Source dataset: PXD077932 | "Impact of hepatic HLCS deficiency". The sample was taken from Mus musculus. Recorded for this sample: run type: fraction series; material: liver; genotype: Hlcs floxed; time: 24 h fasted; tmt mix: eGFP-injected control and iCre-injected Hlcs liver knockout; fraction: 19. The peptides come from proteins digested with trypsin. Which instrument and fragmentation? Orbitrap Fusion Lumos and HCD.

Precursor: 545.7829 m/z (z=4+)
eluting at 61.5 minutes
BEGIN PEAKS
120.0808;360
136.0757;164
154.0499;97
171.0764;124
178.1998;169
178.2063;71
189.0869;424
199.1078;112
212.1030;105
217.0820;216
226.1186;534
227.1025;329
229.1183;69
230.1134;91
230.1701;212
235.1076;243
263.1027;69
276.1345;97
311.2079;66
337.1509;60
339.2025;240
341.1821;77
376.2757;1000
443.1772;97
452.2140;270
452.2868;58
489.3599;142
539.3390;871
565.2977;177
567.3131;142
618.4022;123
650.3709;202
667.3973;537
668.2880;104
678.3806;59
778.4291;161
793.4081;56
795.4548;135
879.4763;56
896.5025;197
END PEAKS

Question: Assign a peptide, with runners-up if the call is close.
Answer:
#1 SEPEPQILDFQTQQYK[TMT6plex], probability 99%

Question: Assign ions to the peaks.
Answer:
  120.0808 immonium F
  136.0757 immonium Y
  189.0869 a2
  199.1078 EP-CO internal
  212.1030 QT-H2O internal
  217.0820 b2
  226.1186 PQ internal
  227.1025 EP internal
  229.1183 LD internal
  230.1134 QT internal
  230.1701 tag ion
  235.1076 DF-CO internal
  263.1027 DF internal
  276.1345 FQ internal
  339.2025 PQI internal
  376.2757 y1
  443.1772 b4
  452.2140 PEPQ internal
  452.2868 PQIL internal
  539.3390 y2
  565.2977 PEPQI internal
  567.3131 PQILD internal
  650.3709 y3-NH3
  667.3973 y3
  668.2880 b6
  678.3806 PEPQIL internal
  778.4291 y4-NH3
  795.4548 y4
  879.4763 y5-NH3
  896.5025 y5

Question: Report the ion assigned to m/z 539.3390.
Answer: It is y2 at m/z 539.3390: the last 2 residues (YK), charge 1+.

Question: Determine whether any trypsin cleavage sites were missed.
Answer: Zero.